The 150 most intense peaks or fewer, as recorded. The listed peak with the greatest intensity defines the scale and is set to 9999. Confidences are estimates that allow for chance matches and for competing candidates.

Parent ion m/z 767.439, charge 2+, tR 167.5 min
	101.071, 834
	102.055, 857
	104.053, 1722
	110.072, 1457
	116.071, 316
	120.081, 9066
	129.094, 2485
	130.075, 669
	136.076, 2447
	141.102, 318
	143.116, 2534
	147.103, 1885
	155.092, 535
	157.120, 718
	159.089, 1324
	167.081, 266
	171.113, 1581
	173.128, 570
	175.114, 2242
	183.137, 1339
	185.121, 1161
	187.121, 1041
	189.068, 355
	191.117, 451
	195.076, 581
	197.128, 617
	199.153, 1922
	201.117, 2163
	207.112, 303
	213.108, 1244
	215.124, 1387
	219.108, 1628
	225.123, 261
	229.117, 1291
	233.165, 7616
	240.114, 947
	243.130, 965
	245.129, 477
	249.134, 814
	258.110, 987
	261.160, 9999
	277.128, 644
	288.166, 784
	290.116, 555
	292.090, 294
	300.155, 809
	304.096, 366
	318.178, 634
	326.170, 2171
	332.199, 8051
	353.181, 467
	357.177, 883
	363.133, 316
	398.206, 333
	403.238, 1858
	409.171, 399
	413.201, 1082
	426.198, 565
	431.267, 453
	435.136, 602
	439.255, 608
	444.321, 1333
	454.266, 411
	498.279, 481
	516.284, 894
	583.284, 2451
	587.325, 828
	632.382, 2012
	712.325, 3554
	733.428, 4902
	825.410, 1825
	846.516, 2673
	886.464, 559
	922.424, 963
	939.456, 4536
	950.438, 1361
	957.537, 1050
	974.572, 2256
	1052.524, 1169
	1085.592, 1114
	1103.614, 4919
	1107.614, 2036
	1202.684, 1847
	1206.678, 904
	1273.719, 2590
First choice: LFAVEQITGMLLAK - confident, 99%
Modifications: none | Explained intensity: 51% | Observed mass: 1532.863 Da | Stretches of unproven order: L1-F2, G9-M10, L11-K14
Annotated peaks: 261.160 -> b2, 120.081 -> immonium F, 332.199 -> b3, 233.165 -> a2, 1103.614 -> y10, 733.428 -> y7, 846.516 -> y8, 1273.719 -> y12, 974.572 -> y9, 632.382 -> y6, 1202.684 -> y11, 104.053 -> immonium M, 171.113 -> int. AV, 444.321 -> y4, 229.117 -> int. VE, 1085.592 -> y10-H2O, 957.537 -> y9-NH3, 258.110 -> int. EQ, 357.177 -> int. VEQ, 102.055 -> immonium E, 101.071 -> immonium Q, 300.155 -> int. AVE, 290.116 -> int. TGM, 431.267 -> b4, 189.068 -> int. GM

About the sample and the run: Origin (species): Gallus gallus. Sample conditions: strain: specific-pathogen-free White Leghorn; material: spleen; time: 4 days post-infection. Proteolytic enzyme: trypsin. Tandem mass spectra were obtained on Q Exactive.